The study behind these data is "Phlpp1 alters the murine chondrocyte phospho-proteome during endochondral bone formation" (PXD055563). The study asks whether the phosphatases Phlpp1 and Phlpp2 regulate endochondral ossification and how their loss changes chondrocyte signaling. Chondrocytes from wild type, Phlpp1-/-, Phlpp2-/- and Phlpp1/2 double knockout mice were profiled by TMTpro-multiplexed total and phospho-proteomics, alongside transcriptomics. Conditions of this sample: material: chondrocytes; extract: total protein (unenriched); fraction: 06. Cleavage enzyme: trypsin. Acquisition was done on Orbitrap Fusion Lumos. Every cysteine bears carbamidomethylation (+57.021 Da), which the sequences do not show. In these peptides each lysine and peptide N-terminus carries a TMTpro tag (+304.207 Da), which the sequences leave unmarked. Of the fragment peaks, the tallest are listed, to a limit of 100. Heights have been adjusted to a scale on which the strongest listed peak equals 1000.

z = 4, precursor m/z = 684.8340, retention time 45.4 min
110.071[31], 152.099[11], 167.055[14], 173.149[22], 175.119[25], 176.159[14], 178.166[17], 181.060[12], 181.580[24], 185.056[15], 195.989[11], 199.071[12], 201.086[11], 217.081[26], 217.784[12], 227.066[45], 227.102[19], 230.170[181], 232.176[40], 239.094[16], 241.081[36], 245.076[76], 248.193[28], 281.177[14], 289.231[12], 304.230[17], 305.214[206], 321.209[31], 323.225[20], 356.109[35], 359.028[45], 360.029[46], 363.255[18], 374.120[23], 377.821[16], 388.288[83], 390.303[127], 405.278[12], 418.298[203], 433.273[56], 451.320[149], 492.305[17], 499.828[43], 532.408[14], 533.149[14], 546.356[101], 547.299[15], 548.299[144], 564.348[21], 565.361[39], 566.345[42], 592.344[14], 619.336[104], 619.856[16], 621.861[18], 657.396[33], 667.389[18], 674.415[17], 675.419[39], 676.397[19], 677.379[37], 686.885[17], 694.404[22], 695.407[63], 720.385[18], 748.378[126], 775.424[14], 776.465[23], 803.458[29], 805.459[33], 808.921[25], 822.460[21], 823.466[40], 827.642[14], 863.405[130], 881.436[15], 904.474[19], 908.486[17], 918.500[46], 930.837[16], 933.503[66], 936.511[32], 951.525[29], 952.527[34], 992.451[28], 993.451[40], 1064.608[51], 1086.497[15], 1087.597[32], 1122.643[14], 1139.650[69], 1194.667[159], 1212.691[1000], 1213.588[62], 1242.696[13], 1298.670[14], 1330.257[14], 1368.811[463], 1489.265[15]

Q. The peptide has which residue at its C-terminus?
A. The residue is lysine (K).

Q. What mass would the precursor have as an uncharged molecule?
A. A neutral mass of 2735.307 Da follows from (m/z − 1.00728) × 4.

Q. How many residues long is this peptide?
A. It contains 15 residues.

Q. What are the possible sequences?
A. {"QDAEDEEDEEDEKDK": 0.99}

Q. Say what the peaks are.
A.
ion	m/z
cleaved tag	305.214
a1+	405.278
b1+	433.273
y1+	451.320
y3++	499.828
b2+	548.299
y4++	564.348
y2+	566.345
b3+	619.336
y5++	621.861
y6-H2O++	677.379
a4+	720.385
b4+	748.378
b5+	863.405
b6+	992.451
y13-NH3++	1086.497

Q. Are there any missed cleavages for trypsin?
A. Yes, 1: after K13.